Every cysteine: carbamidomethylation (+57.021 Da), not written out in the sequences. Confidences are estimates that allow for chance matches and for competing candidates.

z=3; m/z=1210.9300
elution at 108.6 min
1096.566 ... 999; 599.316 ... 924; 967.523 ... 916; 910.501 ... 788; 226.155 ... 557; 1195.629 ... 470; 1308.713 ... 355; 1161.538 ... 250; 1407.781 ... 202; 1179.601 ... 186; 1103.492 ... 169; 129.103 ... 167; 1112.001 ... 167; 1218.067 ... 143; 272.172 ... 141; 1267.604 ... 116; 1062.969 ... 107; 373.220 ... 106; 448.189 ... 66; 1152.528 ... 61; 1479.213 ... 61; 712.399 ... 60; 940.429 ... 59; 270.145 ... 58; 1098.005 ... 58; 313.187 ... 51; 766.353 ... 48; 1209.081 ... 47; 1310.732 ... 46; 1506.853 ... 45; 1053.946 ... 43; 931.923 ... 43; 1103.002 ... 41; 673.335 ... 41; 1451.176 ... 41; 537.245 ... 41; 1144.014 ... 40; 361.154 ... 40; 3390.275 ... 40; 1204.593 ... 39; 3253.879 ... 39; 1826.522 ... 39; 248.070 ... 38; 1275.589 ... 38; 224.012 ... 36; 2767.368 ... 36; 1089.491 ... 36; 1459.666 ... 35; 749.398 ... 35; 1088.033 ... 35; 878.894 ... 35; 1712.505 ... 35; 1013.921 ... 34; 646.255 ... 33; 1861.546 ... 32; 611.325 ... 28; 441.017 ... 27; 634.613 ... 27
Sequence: SCLSPKPPQGQEQQGQEDEVVLVEGPTLPETPR picked at isotope +1
Posterior probability: 0.90
Other possibilities: none
Cleavages seen: 16 of 32 | Measured neutral mass: 3629.768 Da (M+1 peak) | Stretches of unproven order: S1-C2, P5-K6, P7-E17, D18-E19, P26-T27, P29-E30, P32-R33
Ion assignments:
int. PK: 226.155
b2: 248.070
y2: 272.172
int. SPK: 313.187
b3: 361.154
y3: 373.220
b4: 448.189
y5: 599.316
b6: 673.335
y6: 712.399
y8: 910.501
b17-NH3++: 931.923
b17++: 940.429
y9: 967.523
b19-NH3++: 1053.946
y10: 1096.566
b20-H2O++: 1103.002
b20-NH3++: 1103.492
b20++: 1112.001
b21-H2O++: 1152.528
b21++: 1161.538
y11: 1195.629
p-H2O+++: 1204.593
b22-H2O++: 1209.081
b22++: 1218.067
b23++: 1267.604
y12: 1308.713
y13: 1407.781
b27-NH3++: 1451.176
y27++: 1479.213
y14: 1506.853

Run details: This one is from Homo sapiens. Sample details: strain: K562; material: cytoplasmic fraction; extract: total protein; method: nanoLC-MS/MS Q Exactive Plus, data-dependent. Digestion was done with trypsin. Fragmentation technique: HCD.